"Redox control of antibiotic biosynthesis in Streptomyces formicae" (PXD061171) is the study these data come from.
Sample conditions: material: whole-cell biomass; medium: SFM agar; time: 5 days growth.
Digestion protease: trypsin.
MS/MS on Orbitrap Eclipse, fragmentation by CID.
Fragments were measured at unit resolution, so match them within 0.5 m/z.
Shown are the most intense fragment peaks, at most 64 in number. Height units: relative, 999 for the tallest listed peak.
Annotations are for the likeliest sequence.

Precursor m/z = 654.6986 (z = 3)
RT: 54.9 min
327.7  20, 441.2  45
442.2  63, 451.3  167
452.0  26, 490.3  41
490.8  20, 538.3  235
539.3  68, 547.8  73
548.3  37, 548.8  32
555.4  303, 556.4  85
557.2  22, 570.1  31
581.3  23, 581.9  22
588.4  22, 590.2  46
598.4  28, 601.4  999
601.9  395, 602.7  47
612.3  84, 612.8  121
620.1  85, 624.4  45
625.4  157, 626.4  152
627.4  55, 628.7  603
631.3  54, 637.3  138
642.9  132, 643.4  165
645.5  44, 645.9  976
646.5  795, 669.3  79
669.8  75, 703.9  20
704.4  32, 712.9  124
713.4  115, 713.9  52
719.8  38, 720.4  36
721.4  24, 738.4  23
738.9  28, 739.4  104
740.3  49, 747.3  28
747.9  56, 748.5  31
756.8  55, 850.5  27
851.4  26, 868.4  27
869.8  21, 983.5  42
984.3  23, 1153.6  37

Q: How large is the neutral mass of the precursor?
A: 1961.074 Da, obtained as 3 × (m/z − 1.00728).

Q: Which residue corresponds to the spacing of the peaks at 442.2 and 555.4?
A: The two peaks differ by 113.2; this matches leucine or isoleucine (L/I), residue mass 113.1.

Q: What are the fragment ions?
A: 451.3 is y1 | 538.3 is y2 | 625.4 is y3 | 739.4 is y4 | 983.5 is y6 | 442.2 is b1 | 555.4 is b2 | 490.3 is b6++ | 612.8 is b8++ | 669.3 is b9++ | 712.9 is b10++ | 645.9 is y9-H2O++ | 539.3 is y2 isotope | 556.4 is b2 isotope | 740.3 is y4 isotope | 984.3 is y6 isotope

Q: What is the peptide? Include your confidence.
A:
  [+304.2071]-HLVPVEDENSSK[+304.2071]	99%

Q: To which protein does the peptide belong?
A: Dihydrolipoyl dehydrogenase (KY5_2165, A0A291Q6R6), residues 206 to 217 (other genes whose proteins hold it: 1).

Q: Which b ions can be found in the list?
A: b1, b2, b6, b8, b9 and b10.

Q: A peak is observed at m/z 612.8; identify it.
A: Ion: b8++. m/z: 612.8. Corresponds to the first 8 residues (HLVPVEDE), charge 2+.

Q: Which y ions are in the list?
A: y1, y2, y3, y4 and y6.